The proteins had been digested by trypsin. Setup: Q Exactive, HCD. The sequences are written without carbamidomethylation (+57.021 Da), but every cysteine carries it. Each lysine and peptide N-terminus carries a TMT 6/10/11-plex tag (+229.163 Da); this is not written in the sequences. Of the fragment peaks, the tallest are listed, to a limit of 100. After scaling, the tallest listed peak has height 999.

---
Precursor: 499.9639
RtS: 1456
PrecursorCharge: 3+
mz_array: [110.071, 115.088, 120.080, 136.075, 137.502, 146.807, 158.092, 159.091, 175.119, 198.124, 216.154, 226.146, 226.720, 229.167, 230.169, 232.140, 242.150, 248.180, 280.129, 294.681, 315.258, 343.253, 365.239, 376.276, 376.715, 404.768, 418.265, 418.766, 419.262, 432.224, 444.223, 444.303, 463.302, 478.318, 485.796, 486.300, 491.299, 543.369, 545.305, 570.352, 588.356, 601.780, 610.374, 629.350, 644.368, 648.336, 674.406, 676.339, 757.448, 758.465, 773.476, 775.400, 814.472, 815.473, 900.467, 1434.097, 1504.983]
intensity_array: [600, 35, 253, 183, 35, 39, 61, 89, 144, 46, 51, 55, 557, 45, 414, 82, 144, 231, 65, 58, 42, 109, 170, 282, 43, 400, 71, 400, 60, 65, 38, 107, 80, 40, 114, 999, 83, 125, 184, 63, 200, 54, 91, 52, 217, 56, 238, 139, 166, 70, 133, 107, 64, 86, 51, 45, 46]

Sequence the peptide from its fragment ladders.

With m/z 499.9639 and charge 3+, the precursor has a neutral mass of 1496.870 Da.

The y-ion series, read from the C-terminus, with a start of 19.018 (water plus a proton):
y1 376.276: +357.258 = K(+229.16)
y2 491.299: +115.023 = D
y3 588.356: +97.057 = P
Gap from the last y ion to MH+: 909.52 = an unassigned stretch

Here is the b series, read from the N-terminus and starting from a proton (1.007):
b1 343.253: +342.246 = L/I with the terminal +229.16
b3 543.369: +200.116 = a mass that would fit L/I + S, or T + V
b4 674.406: +131.037 = M
b5 773.476: +99.070 = V

Joining the ladders at b 773.476 and y 588.356: 137.05 = H

The steps fix L[gap 200.116]MVHPDK, where a mass stands for residues that they leave open. L is written for L/I.

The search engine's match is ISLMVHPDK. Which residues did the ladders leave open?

SL accounts for the 200.116 gap (calc. 200.116).
The peptide's calculated mass is 1496.879 Da.

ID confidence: high
Peak assignments: imm(H) (110.071), intact tag (230.169), y3++ (294.681), a1+ (315.258), b1+ (343.253), y1+ (376.276), y2+ (491.299), b3+ (543.369), y3-H2O+ (570.352), y3+ (588.356), b4+ (674.406), b5+ (773.476)